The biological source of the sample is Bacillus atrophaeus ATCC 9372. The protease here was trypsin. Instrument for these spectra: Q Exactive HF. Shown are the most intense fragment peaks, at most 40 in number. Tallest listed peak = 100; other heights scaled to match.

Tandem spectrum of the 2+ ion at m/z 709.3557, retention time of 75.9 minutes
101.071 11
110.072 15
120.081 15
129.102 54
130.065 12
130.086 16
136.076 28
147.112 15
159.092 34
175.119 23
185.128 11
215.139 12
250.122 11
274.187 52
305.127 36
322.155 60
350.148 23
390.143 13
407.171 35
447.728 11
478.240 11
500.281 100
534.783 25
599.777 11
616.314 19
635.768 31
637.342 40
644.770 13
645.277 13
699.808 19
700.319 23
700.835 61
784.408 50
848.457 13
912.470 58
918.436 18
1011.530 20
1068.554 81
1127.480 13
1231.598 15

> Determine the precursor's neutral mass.
That works out to 1416.697 Da: (m/z − 1.00728) × 2.

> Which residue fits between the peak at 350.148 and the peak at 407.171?
The observed gap, 57.023, agrees with the residue mass of glycine (G), 57.021.

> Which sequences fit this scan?
WYGVQFHPEVR [99%]

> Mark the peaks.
[(500.28, "y4"), (1068.55, "y9"), (700.84, "prec-NH3++"), (322.16, "a2"), (912.47, "y7"), (274.19, "y2"), (784.41, "y6"), (637.34, "y5"), (407.17, "b3"), (159.09, "Imm-W"), (136.08, "Imm-Y"), (534.78, "y9++"), (350.15, "b2"), (175.12, "y1"), (1011.53, "y8"), (616.31, "y10++"), (120.08, "Imm-F"), (110.07, "Imm-H"), (1127.48, "b9-NH3"), (101.07, "Imm-Q"), (447.73, "y7-H2O++")]

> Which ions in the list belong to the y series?
y1, y2, y4, y5, y6, y7, y8, y9 and y10.

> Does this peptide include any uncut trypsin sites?
Count: 0.

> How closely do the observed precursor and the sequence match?
Taking 709.3542 as the calculated m/z, the error equals +2.1 ppm.

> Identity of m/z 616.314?
m/z: 616.314 | Ion: y10++ | Description: the last 10 residues (YGVQFHPEVR), charge 2+